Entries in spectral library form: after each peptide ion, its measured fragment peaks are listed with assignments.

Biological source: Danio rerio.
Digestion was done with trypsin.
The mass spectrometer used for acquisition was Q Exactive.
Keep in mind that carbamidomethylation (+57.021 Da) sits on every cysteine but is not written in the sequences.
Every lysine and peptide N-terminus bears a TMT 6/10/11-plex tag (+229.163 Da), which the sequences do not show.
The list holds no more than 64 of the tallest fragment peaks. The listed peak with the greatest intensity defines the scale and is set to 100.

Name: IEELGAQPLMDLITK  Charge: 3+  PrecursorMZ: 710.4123
{101.072, 30} imm(Q)|{183.150, 25} int PL-CO|{211.145, 27} int PL|{230.170, 37} cleaved tag|
{376.276, 33} y1|{477.325, 100} y2|{590.408, 64} y3|{601.338, 82} b3|
{771.447, 81} b5|{814.495, 34}|{842.484, 28} b6|{970.540, 81} b7
Match confidence: 99%

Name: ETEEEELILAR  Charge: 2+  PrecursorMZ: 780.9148
{110.072, 19}|{142.629, 14}|{175.119, 56} y1|{230.171, 66} cleaved tag|
{230.293, 15}|{331.218, 15} a1|{359.213, 15} b1|{392.966, 15}|
{460.260, 15} b2|{573.419, 16}|{718.345, 26} b4|{820.599, 16}|
{847.390, 20} b5|{976.437, 100} b6|{1089.519, 28} b7|{1404.712, 73}|
{1405.711, 87}
Match confidence: 99%

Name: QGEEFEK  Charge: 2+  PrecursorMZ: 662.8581
{141.102, 7}|{173.149, 8}|{175.156, 7}|{186.153, 7}|
{230.170, 100} cleaved tag|{330.235, 10} a1|{358.229, 8} b1|{376.276, 29} y1|
{415.247, 7} b2|{491.696, 7}|{544.292, 8} b3|{652.387, 8} y3|
{1167.598, 11}|{1169.594, 35}
Match confidence: 98%